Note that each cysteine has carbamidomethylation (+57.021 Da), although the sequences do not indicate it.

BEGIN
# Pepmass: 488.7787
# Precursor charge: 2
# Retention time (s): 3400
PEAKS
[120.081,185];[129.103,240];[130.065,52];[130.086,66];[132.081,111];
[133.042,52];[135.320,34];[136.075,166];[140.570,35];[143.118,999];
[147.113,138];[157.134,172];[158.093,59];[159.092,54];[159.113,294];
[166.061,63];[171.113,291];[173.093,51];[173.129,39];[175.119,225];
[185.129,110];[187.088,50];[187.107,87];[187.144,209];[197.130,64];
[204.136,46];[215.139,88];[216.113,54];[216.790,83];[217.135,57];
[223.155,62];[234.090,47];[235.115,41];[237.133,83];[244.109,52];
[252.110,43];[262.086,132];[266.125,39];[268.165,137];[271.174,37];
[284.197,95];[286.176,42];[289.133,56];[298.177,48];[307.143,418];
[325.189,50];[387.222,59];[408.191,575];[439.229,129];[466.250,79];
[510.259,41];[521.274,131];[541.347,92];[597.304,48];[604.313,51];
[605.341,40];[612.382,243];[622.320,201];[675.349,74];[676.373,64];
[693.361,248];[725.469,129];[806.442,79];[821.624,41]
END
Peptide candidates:
- GILATITCK [very strong]
Elemental formula: C42H77N11O13S; Mass error: +0.6 ppm; Cleavages seen: 7 of 8; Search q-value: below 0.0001; Protein's organism: Proteus mirabilis; Neutral mass: 975.543 Da; Order not shown by the fragments: G1-I2
Matched peaks: 143.118 a2+; 408.191 y3+; 307.143 y2+; 171.113 b2+; 693.361 y6+; 129.103 y1-H2O+; 187.144 internal TI-CO; 622.320 y5+; 157.134 internal LA-CO; 147.113 y1+; 268.165 internal LAT-H2O; 262.086 internal TC; 521.274 y4+; 185.129 internal LA; 284.197 b3+; 215.139 internal TI; 806.442 y7+; 675.349 y6-H2O+; 130.086 y1-NH3+; 197.130 internal TI-H2O; 387.222 internal ATIT; 289.133 y2-H2O+; 133.042 imm(C(cam)); 604.313 y5-H2O+; 173.093 internal AT; 234.090 internal TC-CO; 286.176 internal LAT

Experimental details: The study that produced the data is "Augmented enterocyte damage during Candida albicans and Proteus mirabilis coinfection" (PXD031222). Organisms in this study: Candida albicans and Proteus mirabilis HI4320. The peptides result from digestion with trypsin. Measurements were performed with Q Exactive HF as the instrument.